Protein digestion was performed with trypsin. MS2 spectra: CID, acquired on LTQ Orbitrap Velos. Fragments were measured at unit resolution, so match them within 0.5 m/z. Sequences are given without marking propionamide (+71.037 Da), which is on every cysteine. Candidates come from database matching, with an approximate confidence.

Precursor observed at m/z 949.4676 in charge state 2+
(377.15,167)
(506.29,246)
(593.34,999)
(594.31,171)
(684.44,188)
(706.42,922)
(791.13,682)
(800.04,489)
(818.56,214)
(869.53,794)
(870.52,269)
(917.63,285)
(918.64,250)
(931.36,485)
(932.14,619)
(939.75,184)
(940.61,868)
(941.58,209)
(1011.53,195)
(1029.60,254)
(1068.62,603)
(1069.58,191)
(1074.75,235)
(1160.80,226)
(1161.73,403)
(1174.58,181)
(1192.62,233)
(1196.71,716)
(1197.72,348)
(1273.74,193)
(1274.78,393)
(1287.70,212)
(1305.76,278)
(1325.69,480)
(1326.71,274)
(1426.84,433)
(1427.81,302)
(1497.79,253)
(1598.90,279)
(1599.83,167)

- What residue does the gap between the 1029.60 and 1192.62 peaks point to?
  Between the peaks lies a gap of 163.02, matching tyrosine (Y), for which the residue mass is 163.06.

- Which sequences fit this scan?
  1) WLTATEQQAYLSETTR - 99%

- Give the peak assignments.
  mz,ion
593.34,y5
706.42,y6
869.53,y7
1196.71,y10
791.13,y14-H2O++
1068.62,y9
800.04,y14++
1325.69,y11
1426.84,y12
1197.72,y10 isotope
1427.81,y12 isotope
1598.90,y14
1305.76,b11
1326.71,y11 isotope
870.52,y7 isotope
1029.60,b9
1497.79,y13
506.29,y4
1192.62,b10
1287.70,b11-H2O
1011.53,b9-H2O
1069.58,y9 isotope
684.44,b6-H2O
1174.58,b10-H2O
594.31,y5 isotope
377.15,y3
1599.83,y14 isotope

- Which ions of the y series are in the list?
  y3, y4, y5, y6, y7, y9, y10, y11, y12, y13 and y14.